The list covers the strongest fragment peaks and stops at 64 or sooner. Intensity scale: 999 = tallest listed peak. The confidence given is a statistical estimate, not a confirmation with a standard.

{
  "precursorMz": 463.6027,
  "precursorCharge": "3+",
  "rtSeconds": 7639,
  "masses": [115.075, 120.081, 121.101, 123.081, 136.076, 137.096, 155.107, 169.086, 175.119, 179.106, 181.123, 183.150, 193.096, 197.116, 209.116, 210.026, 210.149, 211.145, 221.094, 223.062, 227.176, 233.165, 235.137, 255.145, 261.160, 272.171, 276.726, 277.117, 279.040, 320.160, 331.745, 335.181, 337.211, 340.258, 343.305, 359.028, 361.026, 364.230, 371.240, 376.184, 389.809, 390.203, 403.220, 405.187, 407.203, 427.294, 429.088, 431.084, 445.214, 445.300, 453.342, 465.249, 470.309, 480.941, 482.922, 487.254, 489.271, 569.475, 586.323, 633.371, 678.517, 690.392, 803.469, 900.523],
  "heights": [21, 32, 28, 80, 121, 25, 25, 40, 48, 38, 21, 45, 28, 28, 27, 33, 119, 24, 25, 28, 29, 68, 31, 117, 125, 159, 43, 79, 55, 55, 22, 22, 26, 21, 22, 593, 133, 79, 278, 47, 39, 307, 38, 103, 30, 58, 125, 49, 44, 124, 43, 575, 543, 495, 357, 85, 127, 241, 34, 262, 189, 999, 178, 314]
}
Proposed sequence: IFEVPLGYVVPR, probability 99%
Share of listed intensity explained: 49%; Source protein: Cytochrome c oxidase subunit (COX90, Q8LK22); Location: 22-33; Protein's organism: Chlamydomonas reinhardtii; Neutral mass: 1387.786 Da; Residues whose order the peaks leave open: I1-F2
Peak identities: Imm-F (120.08) | Imm-Y (136.08) | y1 (175.12) | internal PL-28 (183.15) | internal GY-28 (193.10) | internal PL (211.15) | internal GY (221.09) | a2 (233.17) | y2-17 (255.15) | b2 (261.16) | y2 (272.17) | internal FE (277.12) | internal GYV (320.16) | y3 (371.24) | internal FEV (376.18) | b3 (390.20) | y4 (470.31) | b4 (489.27) | b5 (586.32) | y5 (633.37) | y6 (690.39) | y7 (803.47) | y8 (900.52)

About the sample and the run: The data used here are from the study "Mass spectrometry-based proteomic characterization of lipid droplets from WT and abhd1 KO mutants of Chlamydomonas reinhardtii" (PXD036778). Derived from Chlamydomonas reinhardtii. Enzyme used for proteolysis: trypsin. Measured on Q Exactive HF.